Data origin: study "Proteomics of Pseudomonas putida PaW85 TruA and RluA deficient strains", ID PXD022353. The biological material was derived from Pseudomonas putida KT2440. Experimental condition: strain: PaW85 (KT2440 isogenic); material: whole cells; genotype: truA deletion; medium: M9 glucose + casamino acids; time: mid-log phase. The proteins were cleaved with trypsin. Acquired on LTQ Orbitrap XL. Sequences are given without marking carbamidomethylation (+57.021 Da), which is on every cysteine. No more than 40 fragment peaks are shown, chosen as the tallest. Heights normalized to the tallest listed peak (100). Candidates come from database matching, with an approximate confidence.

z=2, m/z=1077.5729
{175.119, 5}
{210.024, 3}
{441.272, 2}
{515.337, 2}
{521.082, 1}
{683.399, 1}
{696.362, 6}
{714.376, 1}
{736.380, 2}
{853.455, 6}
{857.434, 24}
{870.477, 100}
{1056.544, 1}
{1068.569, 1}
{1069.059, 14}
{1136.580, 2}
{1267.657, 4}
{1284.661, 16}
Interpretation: LVIDLETNGTLDPEEAIRR
Assignment confidence: very likely
Not ruled out: none in contention
Modified residues: none
Formula: C92H156N26O33
Calculated mass: 2153.1328 Da
Share of listed intensity explained: 96%
Species: Pseudomonas putida
Order not fixed by the main ion series: L1-D4, L5-E6, T7-T10, L11-D12, P13-E15, A16-R18
Marked peaks: y1 175.12 | b4 441.27 | y4 515.34 | b6 683.40 | internal PEEAIR 696.36 | y13(2+) 736.38 | y7-17 853.46 | y15(2+) 857.43 | y7 870.48 | b10 1056.54 | p-18(2+) 1068.57 | p-17(2+) 1069.06 | b12-17 1267.66 | b12 1284.66